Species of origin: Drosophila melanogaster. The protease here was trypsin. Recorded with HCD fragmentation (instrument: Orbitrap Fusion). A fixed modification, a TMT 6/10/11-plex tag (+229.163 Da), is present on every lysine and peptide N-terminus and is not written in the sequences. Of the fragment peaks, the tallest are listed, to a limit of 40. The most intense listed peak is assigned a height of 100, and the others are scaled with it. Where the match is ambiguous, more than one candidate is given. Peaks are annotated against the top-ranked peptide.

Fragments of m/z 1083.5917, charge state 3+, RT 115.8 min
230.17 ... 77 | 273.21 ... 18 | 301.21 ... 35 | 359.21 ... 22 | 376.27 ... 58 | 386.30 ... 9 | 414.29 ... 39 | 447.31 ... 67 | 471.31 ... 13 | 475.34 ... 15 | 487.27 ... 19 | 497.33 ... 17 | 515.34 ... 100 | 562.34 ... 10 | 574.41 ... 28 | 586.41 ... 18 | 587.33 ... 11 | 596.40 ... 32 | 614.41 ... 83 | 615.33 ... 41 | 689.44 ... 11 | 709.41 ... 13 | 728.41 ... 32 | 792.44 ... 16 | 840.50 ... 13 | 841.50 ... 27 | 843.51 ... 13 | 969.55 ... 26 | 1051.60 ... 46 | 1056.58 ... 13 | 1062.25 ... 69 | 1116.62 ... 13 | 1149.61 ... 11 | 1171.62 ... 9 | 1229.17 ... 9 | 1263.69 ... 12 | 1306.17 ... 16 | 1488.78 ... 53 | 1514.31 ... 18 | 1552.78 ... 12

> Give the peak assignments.
376.27 y1 +K; 475.34 y2 +V; 574.41 y3 +V; 689.44 y4 +D; 359.21 b1 +E; 487.27 b2 +Q; 615.33 b3 +Q; 728.41 b4 +I; 841.50 b5 +L; 969.55 b6 +Q; 1116.62 b7 +F; 1263.69 b8 +F; 1171.62 b17(2+); 843.51 y6-CH4SO; 587.33 a3; 1062.25 precursor-CH4SO(3+); 230.17 cleaved tag

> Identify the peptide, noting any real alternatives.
{"EQQILQFFVQRPNENLQAM[+15.9949]DVVK": "98%"}
Probably co-isolated: ALTVPELTQQM[+15.9949]FDAK, 2+, precursor 1083.60. Ions: 414.29 b2; 447.31 y2; 515.34 b3; 562.34 y3; 614.41 b4; 709.41 y4; 840.50 b6; 1552.78 y11